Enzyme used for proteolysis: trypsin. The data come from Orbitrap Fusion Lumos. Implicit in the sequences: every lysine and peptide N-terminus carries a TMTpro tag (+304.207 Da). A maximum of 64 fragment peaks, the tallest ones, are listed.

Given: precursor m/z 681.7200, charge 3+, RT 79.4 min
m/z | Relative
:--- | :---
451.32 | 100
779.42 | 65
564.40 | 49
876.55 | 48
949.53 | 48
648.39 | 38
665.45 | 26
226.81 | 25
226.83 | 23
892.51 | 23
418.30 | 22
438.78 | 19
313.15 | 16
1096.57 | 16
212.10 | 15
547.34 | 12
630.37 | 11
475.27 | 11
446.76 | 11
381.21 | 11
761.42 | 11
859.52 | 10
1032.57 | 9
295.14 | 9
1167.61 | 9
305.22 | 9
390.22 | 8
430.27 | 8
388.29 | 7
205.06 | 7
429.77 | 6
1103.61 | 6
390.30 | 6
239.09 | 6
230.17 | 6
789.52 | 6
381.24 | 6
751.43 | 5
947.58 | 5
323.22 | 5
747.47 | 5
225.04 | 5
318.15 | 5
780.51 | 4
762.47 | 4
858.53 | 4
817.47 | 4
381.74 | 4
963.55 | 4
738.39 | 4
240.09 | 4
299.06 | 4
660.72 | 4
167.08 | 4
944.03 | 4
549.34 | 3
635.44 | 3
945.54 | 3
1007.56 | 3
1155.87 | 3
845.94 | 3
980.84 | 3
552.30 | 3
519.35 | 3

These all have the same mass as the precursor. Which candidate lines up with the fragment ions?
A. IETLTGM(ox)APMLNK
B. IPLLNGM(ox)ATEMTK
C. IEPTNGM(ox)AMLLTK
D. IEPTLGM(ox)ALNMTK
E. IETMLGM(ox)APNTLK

Candidate E.

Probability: 99%
Peaks accounted for:
y1+: 451.32
y2+: 564.40
y3+: 665.45
y5+: 876.55
y5++: 438.78
y6+: 947.58
b1+: 418.30
b2+: 547.34
b3+: 648.39
b4+: 779.42
b5+: 892.51
b6+: 949.53
b7+: 1096.57
b8+: 1167.61
y4-NH3+: 762.47
y4-H2O++: 381.24
y4-NH3++: 381.74
y5-H2O+: 858.53
y5-NH3+: 859.52
y5-H2O++: 429.77
y5-NH3++: 430.27
b3-H2O+: 630.37
b4-H2O+: 761.42
b7-CH4SO+: 1032.57
b8-CH4SO+: 1103.61
a1+: 390.30
a2+: 519.35
a4+: 751.43
internal-GM(ox): 205.06
internal-PN: 212.10
internal-PNT-H2O: 295.14
internal-PNT: 313.15
internal-LGM(ox): 318.15
whole tag: 305.22